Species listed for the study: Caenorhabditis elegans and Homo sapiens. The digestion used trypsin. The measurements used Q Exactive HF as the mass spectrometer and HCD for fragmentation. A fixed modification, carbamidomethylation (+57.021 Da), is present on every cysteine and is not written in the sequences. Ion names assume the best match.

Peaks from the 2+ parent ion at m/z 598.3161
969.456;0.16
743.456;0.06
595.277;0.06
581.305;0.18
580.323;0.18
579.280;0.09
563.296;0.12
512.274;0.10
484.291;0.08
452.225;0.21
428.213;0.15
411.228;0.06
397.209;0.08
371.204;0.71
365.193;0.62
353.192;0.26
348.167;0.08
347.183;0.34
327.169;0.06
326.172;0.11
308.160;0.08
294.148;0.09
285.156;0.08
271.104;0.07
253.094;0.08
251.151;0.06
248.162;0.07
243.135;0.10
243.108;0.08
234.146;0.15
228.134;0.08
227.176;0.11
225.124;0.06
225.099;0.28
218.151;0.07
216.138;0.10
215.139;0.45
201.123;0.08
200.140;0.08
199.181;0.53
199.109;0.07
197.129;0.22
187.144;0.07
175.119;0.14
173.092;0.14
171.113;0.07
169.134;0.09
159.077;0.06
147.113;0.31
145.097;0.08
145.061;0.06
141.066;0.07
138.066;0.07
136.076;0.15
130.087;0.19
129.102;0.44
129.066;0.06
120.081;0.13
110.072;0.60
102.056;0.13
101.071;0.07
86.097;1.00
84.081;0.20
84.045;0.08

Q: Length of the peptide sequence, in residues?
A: 10 amino acid residues.

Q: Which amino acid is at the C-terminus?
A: Lysine, K.

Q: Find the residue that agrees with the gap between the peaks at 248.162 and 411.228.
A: Subtraction gives 163.066, which matches the residue mass of tyrosine (Y) (163.063).

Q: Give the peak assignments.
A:
y1 147.113
y2 248.162
y3 411.228
y4 512.274
y8 969.456
b2 227.176
y1-H2O 129.102
y1-NH3 130.087
a2 199.181
imm E-H2O 84.045
imm K-NH3 84.081
imm L/I 86.097
imm E 102.056
imm Y 136.076

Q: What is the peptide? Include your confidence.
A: {"LIEDNVTYTK": "confident, 98%"}

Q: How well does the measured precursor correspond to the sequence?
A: The computed m/z is 598.3139; the error is therefore +3.7 ppm.

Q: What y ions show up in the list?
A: y1, y2, y3, y4 and y8.